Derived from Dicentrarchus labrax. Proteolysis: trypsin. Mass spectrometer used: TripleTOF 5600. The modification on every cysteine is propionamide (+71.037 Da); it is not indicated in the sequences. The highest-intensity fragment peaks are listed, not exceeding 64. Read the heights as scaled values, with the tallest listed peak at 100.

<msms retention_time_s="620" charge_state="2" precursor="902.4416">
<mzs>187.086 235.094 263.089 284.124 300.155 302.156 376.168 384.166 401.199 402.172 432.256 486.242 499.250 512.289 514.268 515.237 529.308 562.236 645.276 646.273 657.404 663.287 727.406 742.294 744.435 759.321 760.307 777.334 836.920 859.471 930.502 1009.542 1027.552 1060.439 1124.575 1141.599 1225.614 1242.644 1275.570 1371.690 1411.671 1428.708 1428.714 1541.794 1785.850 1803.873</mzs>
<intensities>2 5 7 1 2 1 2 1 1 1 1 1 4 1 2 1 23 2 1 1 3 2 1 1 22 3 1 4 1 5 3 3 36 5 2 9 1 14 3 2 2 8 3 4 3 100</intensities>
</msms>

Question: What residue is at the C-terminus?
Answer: R, that is, arginine.

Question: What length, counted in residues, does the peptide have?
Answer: It has 17 residues.

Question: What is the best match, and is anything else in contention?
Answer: MMLGETNPADSKPGSIR
Assignment confidence: near certain, 99%

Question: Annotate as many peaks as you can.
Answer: 235.09 a2, 263.09 b2, 284.12 PAD internal, 300.16 LGE internal, 376.17 b3, 432.26 y4, 499.25 PADSK internal, 512.29 y5-NH3, 529.31 y5, 562.24 b5, 645.28 b6-H2O, 657.40 y6, 663.29 b6, 727.41 y7-NH3, 744.44 y7, 759.32 b7-H2O, 760.31 b7-NH3, 777.33 b7, 836.92 y16++, 859.47 y8, 930.50 y9, 1009.54 y10-H2O, 1027.55 y10, 1060.44 b10, 1124.58 y11-NH3, 1141.60 y11, 1225.61 y12-NH3, 1242.64 y12, 1275.57 b12, 1371.69 y13, 1411.67 y14-NH3, 1428.71 y14, 1541.79 y15, 1803.87 precursor

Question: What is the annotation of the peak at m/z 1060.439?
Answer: m/z 1060.439 is b10: the first 10 residues (MMLGETNPAD), charge 1+.

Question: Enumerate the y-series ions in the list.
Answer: y4, y5, y6, y7, y8, y9, y10, y11, y12, y13, y14, y15 and y16.

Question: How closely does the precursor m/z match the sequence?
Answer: The calculated value is m/z 902.4400, and the resulting error is +1.7 ppm.